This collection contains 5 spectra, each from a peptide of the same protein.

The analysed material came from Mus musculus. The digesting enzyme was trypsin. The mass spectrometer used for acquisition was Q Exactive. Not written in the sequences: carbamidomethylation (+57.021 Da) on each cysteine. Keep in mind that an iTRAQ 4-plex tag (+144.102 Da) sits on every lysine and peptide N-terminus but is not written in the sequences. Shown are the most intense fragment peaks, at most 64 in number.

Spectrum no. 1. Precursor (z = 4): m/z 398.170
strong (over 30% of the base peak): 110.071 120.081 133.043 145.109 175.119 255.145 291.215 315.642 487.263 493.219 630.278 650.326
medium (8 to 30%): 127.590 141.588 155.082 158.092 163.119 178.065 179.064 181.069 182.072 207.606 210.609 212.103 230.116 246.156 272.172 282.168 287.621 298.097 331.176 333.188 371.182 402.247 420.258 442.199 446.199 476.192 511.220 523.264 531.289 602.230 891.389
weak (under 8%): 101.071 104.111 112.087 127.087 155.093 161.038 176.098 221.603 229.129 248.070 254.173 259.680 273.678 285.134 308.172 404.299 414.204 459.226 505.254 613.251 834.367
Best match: HCCPGGFHCSAR
Estimated confidence: high, 99%
Explained peaks:
* 175.12 = y1
* 246.16 = y2
* 333.19 = y3
* 493.22 = y4
* 630.28 = y5
* 315.64 = y5 2+
* 834.37 = y7
* 891.39 = y8
* 446.20 = y8 2+
* 282.17 = b1
* 141.59 = b1 2+
* 442.20 = b2
* 221.60 = b2 2+
* 602.23 = b3
* 158.09 = y1-NH3
* 229.13 = y2-NH3
* 476.19 = y4-NH3
* 613.25 = y5-NH3
* 254.17 = a1
* 414.20 = a2
* 127.09 = int PG-CO
* 155.08 = int PG
* 212.10 = int PGG
* 248.07 = int CS
* 285.13 = int FH
* 298.10 = int HC
* 110.07 = H immonium
* 112.09 = R-NH3 immonium
* 120.08 = F immonium
* 133.04 = C(cam) immonium
* 145.11 = whole tag

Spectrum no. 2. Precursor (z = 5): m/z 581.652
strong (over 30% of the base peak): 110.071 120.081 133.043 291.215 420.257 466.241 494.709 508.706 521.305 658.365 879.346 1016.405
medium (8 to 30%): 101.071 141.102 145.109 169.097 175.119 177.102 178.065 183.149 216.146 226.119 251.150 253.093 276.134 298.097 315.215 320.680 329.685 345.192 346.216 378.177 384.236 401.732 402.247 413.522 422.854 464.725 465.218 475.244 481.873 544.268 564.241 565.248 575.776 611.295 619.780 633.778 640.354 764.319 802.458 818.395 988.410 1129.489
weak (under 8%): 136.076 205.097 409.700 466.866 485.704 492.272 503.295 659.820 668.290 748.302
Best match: AVCCEDHIHCCPAGFQCHTEK
Estimated confidence: high, 99%
Explained peaks:
* 291.22 = y1
* 420.26 = y2
* 521.31 = y3
* 658.37 = y4
* 329.69 = y4 2+
* 818.40 = y5
* 409.70 = y5 2+
* 575.78 = y8 2+
* 611.30 = y9 2+
* 659.82 = y10 2+
* 216.15 = b1
* 315.22 = b2
* 475.24 = b3
* 764.32 = b5
* 879.35 = b6
* 1016.41 = b7
* 508.71 = b7 2+
* 1129.49 = b8
* 565.25 = b8 2+
* 633.78 = b9 2+
* 422.85 = b9 3+
* 402.25 = y2-H2O
* 503.30 = y3-H2O
* 640.35 = y4-H2O
* 320.68 = y4-H2O 2+
* 464.73 = y6-H2O 2+
* 465.22 = y6-NH3 2+
* 988.41 = a7
* 141.10 = int PA-CO
* 169.10 = int PA
* 177.10 = int GF-CO
* 205.10 = int GF
* 226.12 = int PAG
* 251.15 = int HI
* 253.09 = int DH
* 276.13 = int FQ
* 298.10 = int HC
* 101.07 = Q immonium
* 110.07 = H immonium
* 120.08 = F immonium
* 133.04 = C(cam) immonium
* 145.11 = whole tag

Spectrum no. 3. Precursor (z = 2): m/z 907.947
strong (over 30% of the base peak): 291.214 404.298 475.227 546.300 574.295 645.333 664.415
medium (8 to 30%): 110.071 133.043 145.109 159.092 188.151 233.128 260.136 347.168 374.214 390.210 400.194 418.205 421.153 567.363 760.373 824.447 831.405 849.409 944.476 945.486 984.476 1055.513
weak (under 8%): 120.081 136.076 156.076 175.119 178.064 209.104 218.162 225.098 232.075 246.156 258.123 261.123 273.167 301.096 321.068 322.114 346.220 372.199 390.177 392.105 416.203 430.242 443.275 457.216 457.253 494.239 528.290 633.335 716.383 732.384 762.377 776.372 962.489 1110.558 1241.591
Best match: DSAGVWACCPYLK
Estimated confidence: high, 99%
Explained peaks:
* 291.21 = y1
* 404.30 = y2
* 567.36 = y3
* 664.42 = y4
* 824.45 = y5
* 984.48 = y6
* 1055.51 = y7
* 1241.59 = y8
* 260.14 = b1
* 347.17 = b2
* 418.21 = b3
* 475.23 = b4
* 574.30 = b5
* 760.37 = b6
* 831.41 = b7
* 400.19 = b3-H2O
* 457.22 = b4-H2O
* 390.21 = a3
* 546.30 = a5
* 732.38 = a6
* 232.08 = int AC
* 233.13 = int PY-CO
* 258.12 = int WA
* 261.12 = int PY
* 321.07 = int CC
* 392.11 = int ACC
* 421.15 = int CPY
* 133.04 = C(cam) immonium
* 136.08 = Y immonium
* 159.09 = W immonium
* 145.11 = whole tag

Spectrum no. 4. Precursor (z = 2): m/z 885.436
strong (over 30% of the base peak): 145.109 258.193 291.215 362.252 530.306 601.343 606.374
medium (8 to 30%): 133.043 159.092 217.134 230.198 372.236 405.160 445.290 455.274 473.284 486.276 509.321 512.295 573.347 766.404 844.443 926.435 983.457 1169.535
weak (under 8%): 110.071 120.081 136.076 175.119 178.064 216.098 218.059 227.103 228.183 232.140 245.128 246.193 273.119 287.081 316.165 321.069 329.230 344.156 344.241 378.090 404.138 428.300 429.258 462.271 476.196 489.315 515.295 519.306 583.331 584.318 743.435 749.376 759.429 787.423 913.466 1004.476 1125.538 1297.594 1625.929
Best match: LNTGAWGCCPFAK
Estimated confidence: high, 99%
Explained peaks:
* 291.22 = y1
* 362.25 = y2
* 509.32 = y3
* 606.37 = y4
* 766.40 = y5
* 926.44 = y6
* 983.46 = y7
* 1169.54 = y8
* 1297.59 = y10
* 258.19 = b1
* 372.24 = b2
* 473.28 = b3
* 530.31 = b4
* 601.34 = b5
* 787.42 = b6
* 844.44 = b7
* 1004.48 = b8
* 749.38 = y5-NH3
* 455.27 = b3-H2O
* 512.30 = b4-H2O
* 583.33 = b5-H2O
* 584.32 = b5-NH3
* 230.20 = a1
* 344.24 = a2
* 445.29 = a3
* 573.35 = a5
* 759.43 = a6
* 216.10 = int NT
* 217.13 = int PF-CO
* 218.06 = int GC
* 245.13 = int PF
* 273.12 = int NTG
* 316.17 = int PFA
* 321.07 = int CC
* 344.16 = int NTGA
* 378.09 = int GCC
* 404.14 = int WGC
* 405.16 = int CPF
* 476.20 = int CPFA
* 120.08 = F immonium
* 133.04 = C(cam) immonium
* 159.09 = W immonium
* 145.11 = whole tag

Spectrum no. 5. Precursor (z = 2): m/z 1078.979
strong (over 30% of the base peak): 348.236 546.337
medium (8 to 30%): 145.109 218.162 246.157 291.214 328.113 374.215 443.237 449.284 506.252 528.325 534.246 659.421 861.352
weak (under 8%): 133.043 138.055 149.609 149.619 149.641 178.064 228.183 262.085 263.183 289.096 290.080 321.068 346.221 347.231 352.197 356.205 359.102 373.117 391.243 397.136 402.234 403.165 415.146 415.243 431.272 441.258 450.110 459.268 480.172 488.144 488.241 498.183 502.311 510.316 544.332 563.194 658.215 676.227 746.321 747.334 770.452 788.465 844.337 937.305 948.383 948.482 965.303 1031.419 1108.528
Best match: TQCPDDSTCCELPTGK
Estimated confidence: high, 99%
Explained peaks:
* 291.21 = y1
* 348.24 = y2
* 449.28 = y3
* 546.34 = y4
* 659.42 = y5
* 788.47 = y6
* 1108.53 = y8
* 246.16 = b1
* 374.22 = b2
* 534.25 = b3
* 746.32 = b5
* 861.35 = b6
* 948.38 = b7
* 431.27 = y3-H2O
* 528.33 = y4-H2O
* 770.45 = y6-H2O
* 356.21 = b2-H2O
* 1031.42 = b8-H2O
* 218.16 = a1
* 346.22 = a2
* 506.25 = a3
* 262.09 = int TC
* 289.10 = int QC
* 290.08 = int CE
* 321.07 = int CC
* 328.11 = int PDD
* 373.12 = int CPD
* 403.17 = int CEL
* 415.15 = int PDDS
* 450.11 = int CCE
* 488.14 = int CPDD
* 563.19 = int CCEL
* 676.23 = int PDDSTC
* 133.04 = C(cam) immonium
* 145.11 = whole tag

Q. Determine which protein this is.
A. Progranulin (Grn, P28798).

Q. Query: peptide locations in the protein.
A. TQCPDDSTCCELPTGK (212-227), LNTGAWGCCPFAK (297-309), AVCCEDHIHCCPAGFQCHTEK (310-330), DSAGVWACCPYLK (532-544), HCCPGGFHCSAR (553-564).

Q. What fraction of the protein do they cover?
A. 75 of its 589 residues (13%).